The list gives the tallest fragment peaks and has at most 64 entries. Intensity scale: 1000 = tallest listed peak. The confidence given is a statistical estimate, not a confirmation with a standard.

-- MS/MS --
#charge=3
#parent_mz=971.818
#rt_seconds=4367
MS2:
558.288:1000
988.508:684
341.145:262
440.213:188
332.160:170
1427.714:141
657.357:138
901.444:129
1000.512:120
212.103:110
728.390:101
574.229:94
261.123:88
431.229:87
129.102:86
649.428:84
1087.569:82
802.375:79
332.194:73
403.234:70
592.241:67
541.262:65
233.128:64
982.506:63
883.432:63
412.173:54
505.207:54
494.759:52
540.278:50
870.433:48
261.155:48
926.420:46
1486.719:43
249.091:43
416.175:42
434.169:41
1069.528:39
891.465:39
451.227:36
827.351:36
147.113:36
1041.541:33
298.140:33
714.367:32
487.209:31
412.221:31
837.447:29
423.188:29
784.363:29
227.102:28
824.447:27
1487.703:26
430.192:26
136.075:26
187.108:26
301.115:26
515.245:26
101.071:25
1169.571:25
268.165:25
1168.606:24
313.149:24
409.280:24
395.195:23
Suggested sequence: M(+15.99)TGQASPLVVSVNDAPNEVPYAVPEANK - 99%
Molecular formula: C126H201N33O44S | Theoretical neutral mass: 2912.4226 Da | Explained intensity: 88% | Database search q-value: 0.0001 | Protein match: Acetyl-coenzyme A carboxylase carboxyl transferase subunit beta (accD, Q9KTA3) | Residues: 279-306 | Organism: Vibrio cholerae
Matched peaks: 147.113 (y1), 261.155 (y2), 332.194 (y3), 558.288 (y5), 657.357 (y6), 728.390 (y7), 891.465 (y8), 988.508 (y9), 494.759 (y9 2+), 1087.569 (y10), 1427.714 (y13), 714.367 (y13 2+), 249.091 (b2), 434.169 (b4), 505.207 (b5), 592.241 (b6), 802.375 (b8), 901.444 (b9), 1000.512 (b10), 1486.719 (b15), 129.102 (y1-H2O), 540.278 (y5-H2O), 541.262 (y5-NH3), 574.229 (b6-H2O), 784.363 (b8-H2O), 837.447 (b9-CH4SO), 883.432 (b9-H2O), 982.506 (b10-H2O), 1069.528 (b11-H2O), 1168.606 (b12-H2O), 187.108 (int(VS)), 212.103 (int(PN)), 227.102 (int(PE)), 233.128 (int(PY-CO)), 261.123 (int(PY)), 268.165 (int(AVP)), 298.140 (int(PEA)), 301.115 (int(NDA)), 332.160 (int(PYA)), 341.145 (int(PNE)), 409.280 (int(PLVV)), 416.175 (int(SVND)), 431.229 (int(VPYA)), 440.213 (int(PNEV)), 101.071 (imm Q), 136.075 (imm Y)

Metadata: Sample from Vibrio cholerae O1 biovar El Tor str. N16961. Sample conditions: material: cell lysate immunoprecipitate; genotype: wild type with empty vector control; treatment: anti-FLAG pull-down; medium: LB; time: mid-log phase. Digested with trypsin. Instrument: Q Exactive Plus (fragmentation by HCD).